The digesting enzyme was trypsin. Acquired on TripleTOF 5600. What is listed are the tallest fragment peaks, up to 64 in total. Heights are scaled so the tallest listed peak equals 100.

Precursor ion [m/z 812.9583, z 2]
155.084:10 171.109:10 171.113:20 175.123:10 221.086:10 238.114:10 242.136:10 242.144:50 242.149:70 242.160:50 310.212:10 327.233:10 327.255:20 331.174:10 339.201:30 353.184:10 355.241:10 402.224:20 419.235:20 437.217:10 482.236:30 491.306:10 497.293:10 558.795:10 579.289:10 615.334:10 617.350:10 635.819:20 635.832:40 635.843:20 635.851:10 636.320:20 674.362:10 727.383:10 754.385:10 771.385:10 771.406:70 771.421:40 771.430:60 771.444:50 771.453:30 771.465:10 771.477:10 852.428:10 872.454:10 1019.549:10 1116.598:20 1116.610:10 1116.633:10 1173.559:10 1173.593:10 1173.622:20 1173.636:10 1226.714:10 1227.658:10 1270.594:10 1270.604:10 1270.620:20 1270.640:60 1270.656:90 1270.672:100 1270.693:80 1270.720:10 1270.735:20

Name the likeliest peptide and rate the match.
LGALPGPFTPGPTPFR
Assignment confidence: 0.99

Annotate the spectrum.
171.113 b2, 242.149 b3, 339.201 int GALP, 353.184 int TPGP, 419.235 y3, 491.306 b6-H2O, 558.795 y10++, 617.350 y5, 635.832 y12++, 674.362 y6, 754.385 y7-NH3, 771.421 y7, 872.454 y8, 1019.549 y9, 1116.598 y10, 1173.593 y11, 1270.656 y12

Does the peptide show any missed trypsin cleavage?
No, none.

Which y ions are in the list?
y3, y5, y6, y7, y8, y9, y10, y11 and y12.

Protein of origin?
Phosphoenolpyruvate carboxylase 2 (Ppc2, Q6R2V6), residues 537 to 552; number of other genes with the same peptide: 1.

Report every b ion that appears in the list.
b2 and b3.